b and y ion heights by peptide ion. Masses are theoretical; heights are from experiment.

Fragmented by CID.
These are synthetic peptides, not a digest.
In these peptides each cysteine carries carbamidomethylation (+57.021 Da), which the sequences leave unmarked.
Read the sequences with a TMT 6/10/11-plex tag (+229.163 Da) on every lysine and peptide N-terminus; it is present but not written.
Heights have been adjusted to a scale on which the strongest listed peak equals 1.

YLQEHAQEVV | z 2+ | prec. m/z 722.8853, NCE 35
[
• 450.742|0.04 b5^2
• 486.261|0.06 b6^2
• 550.290|0.21 b7^2
• 614.812|0.85 b8^2
• 634.376|0.02 b3
• 664.346|1.00 b9^2
• 682.352|0.01 y6
• 763.419|0.04 b4
• 900.478|0.06 b5
• 971.515|0.07 b6
]

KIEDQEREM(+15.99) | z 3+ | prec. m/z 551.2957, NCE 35
[
• 166.053|0.01 y1
• 294.218|0.08 b1^2
• 295.096|0.02 y2
• 350.760|0.07 b2^2
• 415.281|0.24 b3^2
• 451.197|0.07 y3
• 472.794|1.00 b4^2
• 476.687|0.02 y7^2
• 533.229|0.09 y8^2
• 536.824|0.22 b5^2
• 580.240|0.02 y4
• 587.428|0.09 b1
• 601.345|0.32 b6^2
• 679.396|0.10 b7^2
• 700.512|0.01 b2
• 708.298|0.28 y5
• 743.917|0.06 b8^2
• 823.325|0.05 y6
• 944.582|0.01 b4
• 952.368|0.02 y7
• 1065.452|0.01 y8
]

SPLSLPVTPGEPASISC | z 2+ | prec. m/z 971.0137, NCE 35
[
• 317.202|0.01 b1
• 466.197|0.01 y4
• 527.339|0.04 b3
• 614.371|0.10 b4
• 634.286|0.26 y6
• 727.455|0.90 b5
• 763.329|0.01 y7
• 820.351|0.02 y8
• 917.403|0.95 y9
• 923.576|0.96 b7
• 1018.451|0.91 y10
• 1024.624|1.00 b8
• 1178.698|0.01 b10
• 1214.572|0.86 y12
• 1307.741|0.34 b11
• 1327.656|0.05 y13
• 1414.688|0.03 y14
• 1475.831|0.04 b13
• 1562.863|0.01 b14
• 1624.825|0.02 y16
• 1675.947|0.06 b15
]

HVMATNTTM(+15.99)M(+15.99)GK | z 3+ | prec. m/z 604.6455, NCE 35
[
• 290.670|0.09 y3^2
• 334.691|0.03 b4^2
• 364.188|0.66 y4^2
• 367.229|0.03 b1
• 376.276|0.28 y1
• 385.215|0.06 b5^2
• 414.711|0.47 y5^2
• 433.297|1.00 y2
• 442.237|0.16 b6^2
• 465.235|0.41 y6^2
• 466.298|0.12 b2
• 492.760|0.34 b7^2
• 522.257|0.19 y7^2
• 543.284|0.16 b8^2
• 572.781|0.19 y8^2
• 580.333|0.88 y3
• 597.338|0.09 b3
• 608.299|0.16 y9^2
• 616.802|0.16 b9^2
• 668.375|0.19 b4
• 673.819|0.06 y10^2
• 690.320|0.75 b10^2
• 718.830|0.19 b11^2
• 727.368|0.59 y4
• 769.423|0.22 b5
• 828.416|0.25 y5
• 883.466|0.41 b6
• 929.463|0.06 y6
• 984.513|0.19 b7
• 1085.561|0.19 b8
]

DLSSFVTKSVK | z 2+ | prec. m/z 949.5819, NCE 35
[
• 345.197|0.11 b1
• 376.276|0.15 y1
• 458.281|0.06 b2
• 475.344|0.05 y2
• 510.845|0.03 y5^2
• 545.313|0.07 b3
• 560.379|0.02 y6^2
• 562.376|0.14 y3
• 632.345|0.06 b4
• 633.913|0.03 y7^2
• 668.897|0.05 b8^2
• 677.429|0.04 y8^2
• 712.414|0.07 b9^2
• 720.945|0.06 y9^2
• 761.948|0.12 b10^2
• 777.487|1.00 y10^2
• 779.414|0.12 b5
• 878.482|0.14 b6
• 919.634|0.12 y4
• 979.530|0.04 b7
• 1020.682|0.21 y5
• 1119.750|0.11 y6
• 1266.819|0.07 y7
• 1336.788|0.10 b8
• 1353.851|0.10 y8
• 1423.820|0.05 b9
• 1440.883|0.09 y9
• 1522.888|0.09 b10
• 1553.967|0.07 y10
]

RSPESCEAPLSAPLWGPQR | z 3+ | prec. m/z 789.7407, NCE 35
[
• 350.203|0.06 b4^2
• 386.271|0.02 b1
• 393.719|0.01 b5^2
• 400.230|0.03 y3
• 427.238|0.06 y7^2
• 457.252|0.22 y4
• 462.756|0.02 y8^2
• 473.303|0.02 b2
• 473.734|0.10 b6^2
• 506.272|0.02 y9^2
• 538.256|0.71 b7^2
• 573.774|0.69 b8^2
• 611.341|0.11 y11^2
• 622.301|0.27 b9^2
• 643.331|0.22 y5
• 646.859|0.02 y12^2
• 678.843|0.27 b10^2
• 699.399|0.05 b4
• 711.380|0.01 y13^2
• 722.359|0.44 b11^2
• 756.415|0.10 y6
• 757.877|0.44 b12^2
• 806.404|0.06 b13^2
• 834.912|0.01 y15^2
• 853.468|1.00 y7
• 862.946|0.11 b14^2
• 899.433|0.01 y16^2
• 924.505|0.23 y8
• 946.461|0.02 b6
• 947.959|0.03 y17^2
• 955.985|0.09 b15^2
• 984.496|0.09 b16^2
• 991.475|0.02 y18^2
• 1011.537|0.45 y9
• 1033.022|0.02 b17^2
• 1075.504|0.15 b7
• 1097.052|0.04 b18^2
• 1124.621|0.10 y10
• 1146.541|0.33 b8
• 1221.674|0.41 y11
• 1292.711|0.09 y12
• 1356.678|0.02 b10
• 1421.754|0.03 y13
• 1443.710|0.02 b11
• 1514.747|0.05 b12
]

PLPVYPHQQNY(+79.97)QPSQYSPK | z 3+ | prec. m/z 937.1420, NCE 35
[
• 376.276|0.13 y1
• 440.307|0.17 b2
• 473.328|0.34 y2
• 517.305|0.04 b7^2
• 518.287|0.04 y7^2
• 537.360|0.02 b3
• 560.361|0.17 y3
• 581.335|0.11 b8^2
• 582.317|0.03 y8^2
• 636.428|0.22 b4
• 645.364|0.12 b9^2
• 702.385|0.13 b10^2
• 703.831|0.04 y9^2
• 723.424|0.17 y4
• 760.853|0.02 y10^2
• 799.492|0.45 b5
• 823.900|0.34 b11^2
• 824.882|0.13 y11^2
• 851.482|0.09 y5
• 887.929|0.40 b12^2
• 888.911|1.00 y12^2
• 896.544|0.08 b6
• 957.441|0.09 y13^2
• 979.972|0.02 b14^2
• 1005.967|0.12 y14^2
• 1033.603|0.17 b7
• 1035.567|0.84 y7
• 1044.001|0.04 b15^2
• 1087.499|0.06 y15^2
• 1125.533|0.13 b16^2
• 1137.033|0.03 y16^2
• 1161.662|0.13 b8
• 1163.626|0.09 y8
• 1169.049|0.03 b17^2
• 1185.559|0.15 y17^2
• 1217.575|0.02 b18^2
• 1289.720|0.04 b9
• 1403.763|0.01 b10
• 1406.656|0.04 y9
• 1520.698|0.04 y10
• 1646.793|0.01 b11
• 1648.757|0.02 y11
• 1774.852|0.02 b12
• 1776.816|0.02 y12
]

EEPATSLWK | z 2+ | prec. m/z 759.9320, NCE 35
[
• 359.213|0.29 b1
• 376.276|0.19 y1
• 488.255|0.60 b2
• 562.355|0.30 y2
• 585.308|0.04 b3
• 656.345|0.09 b4
• 675.439|0.11 y3
• 844.425|0.08 b6
• 863.519|0.12 y5
• 934.556|0.05 y6
• 957.509|0.15 b7
• 1031.609|1.00 y7
• 1143.588|0.15 b8
• 1160.651|0.15 y8
]